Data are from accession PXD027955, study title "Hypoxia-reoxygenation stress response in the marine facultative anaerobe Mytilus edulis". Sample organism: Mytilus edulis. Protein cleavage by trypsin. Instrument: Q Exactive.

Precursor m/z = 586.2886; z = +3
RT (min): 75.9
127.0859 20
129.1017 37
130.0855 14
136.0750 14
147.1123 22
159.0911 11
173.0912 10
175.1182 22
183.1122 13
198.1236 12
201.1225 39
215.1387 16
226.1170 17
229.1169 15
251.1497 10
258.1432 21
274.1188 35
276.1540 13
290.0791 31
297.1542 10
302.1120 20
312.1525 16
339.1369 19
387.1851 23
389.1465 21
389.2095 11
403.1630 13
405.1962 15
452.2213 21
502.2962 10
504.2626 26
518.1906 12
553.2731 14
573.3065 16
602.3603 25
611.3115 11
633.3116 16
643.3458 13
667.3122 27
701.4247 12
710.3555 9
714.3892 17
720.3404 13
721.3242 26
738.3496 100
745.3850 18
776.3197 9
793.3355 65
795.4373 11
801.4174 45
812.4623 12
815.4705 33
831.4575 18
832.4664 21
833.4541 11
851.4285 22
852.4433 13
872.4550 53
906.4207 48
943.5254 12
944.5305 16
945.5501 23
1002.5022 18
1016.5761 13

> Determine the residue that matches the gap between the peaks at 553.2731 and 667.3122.
A gap of 114.0391 fits asparagine (N), residue mass 114.0429.

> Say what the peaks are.
129.10 y1-H2O, 130.09 y1-NH3, 147.11 y1, 258.14 y2-H2O, 276.15 y2, 339.14 b3, 387.19 y3-H2O, 389.15 internal C(+57.02)EV, 403.16 internal LC(+57.02)E, 405.20 y3, 452.22 b4, 504.26 y4, 518.19 internal C(+57.02)EVE, 553.27 b5, 633.31 y5, 667.31 b6, 710.36 a7, 720.34 b7-H2O, 721.32 b7-NH3, 738.35 b7, 793.34 y6, 851.43 b8, 906.42 y7

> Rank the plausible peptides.
NSHLTNALLC(+57.02)EVEEK
Posterior probability: 99%
Competing matches: none found
Looks chimeric with: DLQNVNVTLR/2 at m/z 586.32, with 175.12 y1, 229.12 b2, 602.36 y5, 701.42 y6, 815.47 y7, 943.53 y8